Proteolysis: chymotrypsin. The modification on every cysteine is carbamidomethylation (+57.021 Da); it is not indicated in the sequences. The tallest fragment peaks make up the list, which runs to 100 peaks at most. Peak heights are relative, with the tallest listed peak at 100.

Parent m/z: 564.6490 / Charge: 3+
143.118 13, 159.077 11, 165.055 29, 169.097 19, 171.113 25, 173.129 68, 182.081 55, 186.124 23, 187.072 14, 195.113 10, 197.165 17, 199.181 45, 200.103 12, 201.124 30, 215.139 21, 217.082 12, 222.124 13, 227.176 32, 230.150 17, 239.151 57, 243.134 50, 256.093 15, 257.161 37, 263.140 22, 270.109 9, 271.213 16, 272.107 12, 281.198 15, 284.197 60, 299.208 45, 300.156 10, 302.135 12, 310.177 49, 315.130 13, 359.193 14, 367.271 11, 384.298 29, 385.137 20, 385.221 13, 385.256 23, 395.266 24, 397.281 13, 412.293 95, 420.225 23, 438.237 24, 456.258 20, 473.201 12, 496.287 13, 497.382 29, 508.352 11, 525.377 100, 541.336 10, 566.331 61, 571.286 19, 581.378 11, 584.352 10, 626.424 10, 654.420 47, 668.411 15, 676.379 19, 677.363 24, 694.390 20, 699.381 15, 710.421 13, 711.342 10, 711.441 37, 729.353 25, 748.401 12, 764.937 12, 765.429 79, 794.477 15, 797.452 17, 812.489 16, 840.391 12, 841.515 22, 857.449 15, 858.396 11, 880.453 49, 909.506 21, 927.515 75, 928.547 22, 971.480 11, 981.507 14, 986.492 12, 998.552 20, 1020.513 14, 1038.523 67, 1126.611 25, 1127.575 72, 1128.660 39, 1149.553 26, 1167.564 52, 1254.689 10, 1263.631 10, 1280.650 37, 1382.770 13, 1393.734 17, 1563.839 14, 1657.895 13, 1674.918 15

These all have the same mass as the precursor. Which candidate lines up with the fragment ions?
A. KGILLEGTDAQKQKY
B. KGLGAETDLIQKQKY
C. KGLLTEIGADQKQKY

Answer: A

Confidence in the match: 99%
Marked peaks:
m/z 143.118: int GI-28
m/z 159.077: int GT
m/z 169.097: b2-17
m/z 171.113: int GI
m/z 182.081: y1
m/z 186.124: b2
m/z 187.072: int EG
m/z 199.181: int IL-28
m/z 200.103: int AQ
m/z 215.139: int LE-28
m/z 217.082: int TD
m/z 227.176: int IL
m/z 243.134: int LE
m/z 257.161: int QK
m/z 271.213: a3
m/z 281.198: b3-18
m/z 284.197: int GIL
m/z 299.208: b3
m/z 300.156: int LEG
m/z 310.177: y2
m/z 315.130: int DAQ
m/z 384.298: a4
m/z 385.221: int QKQ
m/z 385.256: int KQK
m/z 395.266: b4-17
m/z 397.281: int GILL
m/z 412.293: b4
m/z 420.225: y3-18
m/z 438.237: y3
m/z 456.258: int AQKQ
m/z 497.382: a5
m/z 508.352: b5-17
m/z 525.377: b5
m/z 566.331: y4
m/z 626.424: a6
m/z 654.420: b6
m/z 677.363: y5-17
m/z 694.390: y5
m/z 711.441: b7
m/z 748.401: y6-17
m/z 765.429: y6
m/z 794.477: b8-18
m/z 812.489: b8
m/z 880.453: y7
m/z 909.506: b9-18
m/z 927.515: b9
m/z 981.507: y8
m/z 998.552: b10
m/z 1020.513: y9-18
m/z 1038.523: y9
m/z 1126.611: b11
m/z 1149.553: y10-18
m/z 1167.564: y10
m/z 1263.631: y11-17
m/z 1280.650: y11
m/z 1382.770: b13
m/z 1393.734: y12
m/z 1563.839: y14